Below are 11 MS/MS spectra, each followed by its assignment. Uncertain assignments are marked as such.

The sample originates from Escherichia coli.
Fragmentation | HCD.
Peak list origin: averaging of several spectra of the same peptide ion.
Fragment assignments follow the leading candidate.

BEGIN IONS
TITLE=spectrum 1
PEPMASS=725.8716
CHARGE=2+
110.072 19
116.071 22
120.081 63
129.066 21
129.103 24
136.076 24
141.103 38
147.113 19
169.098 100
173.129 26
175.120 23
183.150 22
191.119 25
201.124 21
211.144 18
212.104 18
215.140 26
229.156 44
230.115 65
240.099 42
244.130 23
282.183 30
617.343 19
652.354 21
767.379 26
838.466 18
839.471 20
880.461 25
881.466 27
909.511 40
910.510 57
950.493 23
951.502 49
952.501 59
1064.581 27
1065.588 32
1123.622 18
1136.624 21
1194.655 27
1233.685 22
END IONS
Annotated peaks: {"120.081": "imm. F", "175.120": "y1", "230.115": "a2", "240.099": "b2-H2O", "652.354": "y12-H2O^2"}
Candidate: EQAN[Deamidated]VALMFLTGR
How sure: 60%
Runners-up: none found

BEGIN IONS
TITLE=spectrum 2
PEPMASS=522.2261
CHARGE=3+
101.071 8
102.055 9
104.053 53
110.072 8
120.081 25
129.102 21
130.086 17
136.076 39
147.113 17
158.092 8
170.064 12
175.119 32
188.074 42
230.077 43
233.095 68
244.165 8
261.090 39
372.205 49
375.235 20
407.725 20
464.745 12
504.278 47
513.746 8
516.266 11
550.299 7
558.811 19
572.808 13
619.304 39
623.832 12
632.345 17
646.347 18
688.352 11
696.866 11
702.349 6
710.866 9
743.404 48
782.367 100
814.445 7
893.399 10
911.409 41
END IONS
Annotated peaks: {"102.055": "imm. E", "104.053": "imm. M", "110.072": "imm. H", "120.081": "imm. F", "136.076": "imm. Y", "158.092": "y1-NH3", "175.119": "y1"}
Candidate: E[Glu->pyro-Glu]HPESYYSFMHR
How sure: 60%
Runners-up: none found

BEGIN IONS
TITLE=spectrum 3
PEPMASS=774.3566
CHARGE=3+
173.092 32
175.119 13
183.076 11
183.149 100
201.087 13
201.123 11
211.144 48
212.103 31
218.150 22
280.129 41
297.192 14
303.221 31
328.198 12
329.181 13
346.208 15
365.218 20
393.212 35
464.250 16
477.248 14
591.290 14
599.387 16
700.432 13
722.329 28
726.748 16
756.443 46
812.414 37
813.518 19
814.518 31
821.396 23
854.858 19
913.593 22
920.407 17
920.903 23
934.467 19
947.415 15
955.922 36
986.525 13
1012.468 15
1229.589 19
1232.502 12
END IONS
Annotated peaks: {"173.092": "a2", "183.076": "b2-H2O", "201.087": "b2", "201.123": "y2-NH3", "218.150": "y2", "280.129": "b3-H2O", "328.198": "internal QAK", "393.212": "b4-H2O", "464.250": "b5-H2O", "854.858": "y14-H2O^2", "920.407": "y15^2", "920.903": "y15^2+i", "947.415": "y16-NH3^2", "955.922": "y16^2", "1012.468": "y17^2"}
Candidate: EAPLAIELDH[Phospho]DKVM[Oxidation]N[Deamidated]MQAKA
How sure: 60%
Runners-up: EAPLAIELDH[Phospho]DKVMN[Deamidated]M[Oxidation]QAKA, 25%
The site of the modification is ambiguous.
Protein: Large ribosomal subunit protein bL25 (rplY, P68919)

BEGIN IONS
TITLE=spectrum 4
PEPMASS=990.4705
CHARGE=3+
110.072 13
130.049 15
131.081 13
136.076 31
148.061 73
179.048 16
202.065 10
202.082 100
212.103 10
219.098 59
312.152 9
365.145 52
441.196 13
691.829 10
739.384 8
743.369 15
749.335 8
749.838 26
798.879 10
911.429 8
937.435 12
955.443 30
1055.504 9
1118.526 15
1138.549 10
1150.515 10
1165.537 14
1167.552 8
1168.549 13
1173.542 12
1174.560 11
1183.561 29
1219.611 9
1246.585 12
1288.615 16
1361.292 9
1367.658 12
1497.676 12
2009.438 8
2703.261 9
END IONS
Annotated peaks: {"110.072": "imm. H", "130.049": "y1-H2O", "148.061": "y1", "219.098": "y2", "312.152": "b3-H2O", "441.196": "b4-H2O", "691.829": "b12^2", "743.369": "b6", "749.335": "b13^2", "798.879": "b14^2", "937.435": "b8-H2O", "955.443": "b8", "1165.537": "b10-H2O", "1167.552": "b21^2", "1173.542": "y12", "1174.560": "y12+i", "1183.561": "b10", "1246.585": "b23^2", "1288.615": "b24-NH3^2", "1367.658": "b26-NH3^2", "1497.676": "b13"}
Candidate: ESLEQRPDVEQADVSITEAHVTGTASAE
How sure: 90%
Runners-up: none found
Chemical formula: C122H197N35O51
Backbone bonds with an ion: 11 of 27
Protein: Copper-exporting P-type ATPase (copA, Q59385)

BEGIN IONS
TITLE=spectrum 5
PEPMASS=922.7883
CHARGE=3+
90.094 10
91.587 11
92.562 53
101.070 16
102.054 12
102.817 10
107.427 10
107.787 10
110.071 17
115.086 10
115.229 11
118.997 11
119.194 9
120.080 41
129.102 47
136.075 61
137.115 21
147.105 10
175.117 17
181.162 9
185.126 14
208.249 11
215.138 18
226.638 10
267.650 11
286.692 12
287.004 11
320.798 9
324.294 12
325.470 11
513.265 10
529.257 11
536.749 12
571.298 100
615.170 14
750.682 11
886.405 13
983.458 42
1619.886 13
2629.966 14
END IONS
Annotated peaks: {"102.054": "a1", "175.117": "y1", "571.298": "b5", "886.405": "y8", "983.458": "y9"}
Candidate: EALEKAEEAGVDLVEISPN[Deamidated]AEPPVCR
How sure: 60%
Runners-up: none found

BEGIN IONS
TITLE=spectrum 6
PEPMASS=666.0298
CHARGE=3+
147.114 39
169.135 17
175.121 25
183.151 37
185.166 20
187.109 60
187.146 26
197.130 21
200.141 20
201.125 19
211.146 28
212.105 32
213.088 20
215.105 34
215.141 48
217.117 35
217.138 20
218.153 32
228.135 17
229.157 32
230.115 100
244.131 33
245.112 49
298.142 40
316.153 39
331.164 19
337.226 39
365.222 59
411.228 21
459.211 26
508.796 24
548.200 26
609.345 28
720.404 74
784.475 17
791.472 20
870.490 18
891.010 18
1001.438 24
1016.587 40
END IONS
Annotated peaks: {"147.114": "y1", "187.109": "a2", "200.141": "y2-H2O", "201.125": "y2-NH3", "215.105": "b2", "218.153": "y2", "298.142": "b3-H2O", "316.153": "b3", "365.222": "y3", "411.228": "b4-H2O", "508.796": "y9^2", "720.404": "y13^2", "791.472": "y7", "1016.587": "y9"}
Candidate: DVTLQPPQTPQALLEFAK
How sure: 90%
Runners-up: none found
Chemical formula: C91H146N22O28
Backbone bonds with an ion: 8 of 17

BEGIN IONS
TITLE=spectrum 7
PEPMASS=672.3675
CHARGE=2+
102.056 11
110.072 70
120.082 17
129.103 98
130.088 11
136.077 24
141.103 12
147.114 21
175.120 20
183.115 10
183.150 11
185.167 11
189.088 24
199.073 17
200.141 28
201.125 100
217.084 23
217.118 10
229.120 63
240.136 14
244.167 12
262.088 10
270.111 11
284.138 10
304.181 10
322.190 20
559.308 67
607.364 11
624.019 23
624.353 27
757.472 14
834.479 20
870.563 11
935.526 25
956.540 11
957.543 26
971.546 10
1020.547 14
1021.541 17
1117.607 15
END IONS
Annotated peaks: {"175.120": "y1", "189.088": "a2", "199.073": "b2-H2O", "217.084": "b2", "270.111": "b3-H2O", "757.472": "y6", "870.563": "y7"}
Candidate: DTADALNKLNLR
How sure: 90%
Runners-up: none found
Chemical formula: C56H98N18O20
Backbone bonds with an ion: 4 of 11
Protein: ATP-dependent RNA helicase HrpA (hrpA, P43329)

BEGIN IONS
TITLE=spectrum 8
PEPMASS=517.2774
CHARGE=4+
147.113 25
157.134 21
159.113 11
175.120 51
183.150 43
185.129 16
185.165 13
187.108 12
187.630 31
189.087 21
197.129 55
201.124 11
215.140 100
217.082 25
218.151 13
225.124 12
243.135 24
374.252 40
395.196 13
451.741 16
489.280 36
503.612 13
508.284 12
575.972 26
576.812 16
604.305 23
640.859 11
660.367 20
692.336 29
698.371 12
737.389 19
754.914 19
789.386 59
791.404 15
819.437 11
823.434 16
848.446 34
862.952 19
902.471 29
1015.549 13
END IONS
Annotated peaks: {"159.113": "internal VS-CO", "175.120": "y1", "187.108": "internal VS", "187.630": "y3^2", "189.087": "internal SE-CO", "215.140": "a2", "217.082": "internal SE", "225.124": "b2-H2O", "243.135": "b2", "374.252": "y3", "395.196": "y7^2", "451.741": "y8^2", "489.280": "y4", "503.612": "y13^3", "508.284": "y9^2", "576.812": "y10^2", "604.305": "y5", "640.859": "y11^2", "698.371": "y12^2", "754.914": "y13^2", "789.386": "y7", "819.437": "y14^2", "862.952": "y15^2", "902.471": "y8", "1015.549": "y9"}
Candidate: EIVSELDKHIIGQDN[Deamidated]AKR
How sure: 99%
Runners-up: none found
Chemical formula: C88H148N26O31
Backbone bonds with an ion: 14 of 17
Protein: ATP-dependent protease ATPase subunit HslU (hslU, P0A6H5)

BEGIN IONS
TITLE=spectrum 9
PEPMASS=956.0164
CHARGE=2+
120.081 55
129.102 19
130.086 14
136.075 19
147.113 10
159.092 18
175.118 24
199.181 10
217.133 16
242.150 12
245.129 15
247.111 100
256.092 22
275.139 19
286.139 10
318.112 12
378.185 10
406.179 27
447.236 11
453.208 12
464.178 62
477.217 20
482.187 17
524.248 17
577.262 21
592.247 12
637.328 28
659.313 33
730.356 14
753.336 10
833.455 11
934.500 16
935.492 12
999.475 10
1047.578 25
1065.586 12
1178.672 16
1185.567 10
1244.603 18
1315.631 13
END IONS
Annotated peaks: {"247.111": "y2", "453.208": "b4", "524.248": "b5", "637.328": "b6", "833.455": "b8-H2O", "934.500": "b9-H2O", "935.492": "b9-H2O+i", "1047.578": "b10-H2O", "1065.586": "b10", "1178.672": "b11"}
Candidate: DSIHALLTTLLLSQGTPM
How sure: 90%
Runners-up: none found
Chemical formula: C84H143N21O27S
Backbone bonds with an ion: 6 of 17
Protein: Glycogen debranching enzyme (glgX, P15067)

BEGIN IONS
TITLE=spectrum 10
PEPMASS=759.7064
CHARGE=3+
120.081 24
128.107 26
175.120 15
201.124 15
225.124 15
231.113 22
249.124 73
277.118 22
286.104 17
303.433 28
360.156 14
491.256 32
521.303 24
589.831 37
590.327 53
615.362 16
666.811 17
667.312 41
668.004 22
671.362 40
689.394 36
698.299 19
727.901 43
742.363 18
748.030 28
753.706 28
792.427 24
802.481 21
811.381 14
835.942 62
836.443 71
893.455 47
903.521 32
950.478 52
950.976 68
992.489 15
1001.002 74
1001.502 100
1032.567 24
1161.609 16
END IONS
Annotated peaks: {"120.081": "imm. F", "175.120": "y1", "249.124": "a2", "277.118": "b2", "360.156": "b3-H2O", "521.303": "y9^2", "589.831": "y10^2", "590.327": "y10^2+i", "615.362": "y5", "671.362": "y11^2", "727.901": "y12^2", "753.706": "precursor-H2O^3", "792.427": "y13^2", "835.942": "y14^2", "836.443": "y14^2+i", "893.455": "y15^2", "950.478": "y16^2", "950.976": "y16^2+i", "992.489": "y17-NH3^2", "1001.002": "y17^2", "1001.502": "y17^2+i"}
Candidate: EFTNDSELYHGNRVPFVPR
How sure: 99%
Runners-up: none found
Chemical formula: C102H149N29O31
Backbone bonds with an ion: 11 of 18

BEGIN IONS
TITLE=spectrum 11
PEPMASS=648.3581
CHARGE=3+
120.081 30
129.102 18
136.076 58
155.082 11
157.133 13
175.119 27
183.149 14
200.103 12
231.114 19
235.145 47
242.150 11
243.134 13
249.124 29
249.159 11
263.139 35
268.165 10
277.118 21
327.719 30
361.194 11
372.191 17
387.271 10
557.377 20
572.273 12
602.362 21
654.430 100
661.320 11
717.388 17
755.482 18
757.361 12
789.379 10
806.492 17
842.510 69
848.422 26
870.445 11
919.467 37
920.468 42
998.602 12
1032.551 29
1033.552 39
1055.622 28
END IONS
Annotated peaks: {"120.081": "imm. F", "155.082": "internal PG", "175.119": "y1", "200.103": "internal AQ", "243.134": "internal IE", "249.124": "a2", "268.165": "internal PGI", "277.118": "b2", "327.719": "y6^2", "372.191": "b3-H2O", "387.271": "y3", "557.377": "y5", "572.273": "b5-H2O", "654.430": "y6", "661.320": "b6", "755.482": "y7", "789.379": "b7", "842.510": "y8", "998.602": "y10", "1055.622": "y11"}
Candidate: EFIEAAQVGGVSTPGIVIR
How sure: 99%
Runners-up: none found
Chemical formula: C87H143N23O27
Backbone bonds with an ion: 11 of 18